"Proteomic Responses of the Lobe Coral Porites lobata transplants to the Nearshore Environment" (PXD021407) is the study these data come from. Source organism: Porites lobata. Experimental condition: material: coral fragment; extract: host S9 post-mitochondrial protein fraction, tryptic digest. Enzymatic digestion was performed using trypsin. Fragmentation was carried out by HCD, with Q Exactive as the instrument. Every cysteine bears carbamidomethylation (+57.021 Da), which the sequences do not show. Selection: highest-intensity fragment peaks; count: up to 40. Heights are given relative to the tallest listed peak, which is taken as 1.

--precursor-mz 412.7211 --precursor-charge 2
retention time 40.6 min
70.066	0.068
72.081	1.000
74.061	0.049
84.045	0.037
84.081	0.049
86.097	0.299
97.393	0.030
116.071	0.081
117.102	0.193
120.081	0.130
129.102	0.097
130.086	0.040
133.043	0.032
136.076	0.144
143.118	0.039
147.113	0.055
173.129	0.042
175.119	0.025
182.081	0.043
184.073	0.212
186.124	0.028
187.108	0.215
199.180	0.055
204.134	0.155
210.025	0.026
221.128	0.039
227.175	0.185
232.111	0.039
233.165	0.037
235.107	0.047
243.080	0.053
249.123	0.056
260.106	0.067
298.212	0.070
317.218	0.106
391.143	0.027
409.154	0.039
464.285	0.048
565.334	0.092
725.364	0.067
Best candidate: VCTFLGK
P(correct): 50%
Also possible: VCTFIGK 50%
Leucine and isoleucine cannot be told apart here.
Marked peaks, taking the likeliest candidate: Imm-V (72.081), Imm-T (74.061), Imm-K-NH3 (84.081), Imm-L/I (86.097), Imm-F (120.081), y1-H2O+ (129.102), y1-NH3+ (130.086), Imm-C(cam) (133.043), y1+ (147.113), y2-H2O+ (186.124), y2-NH3+ (187.108), y2+ (204.134), TF-CO internal (221.128), a2+ (232.111), TF internal (249.123), b2+ (260.106), y3+ (317.218), CTF-H2O internal (391.143), CTF internal (409.154), y4+ (464.285), y5+ (565.334), y6+ (725.364)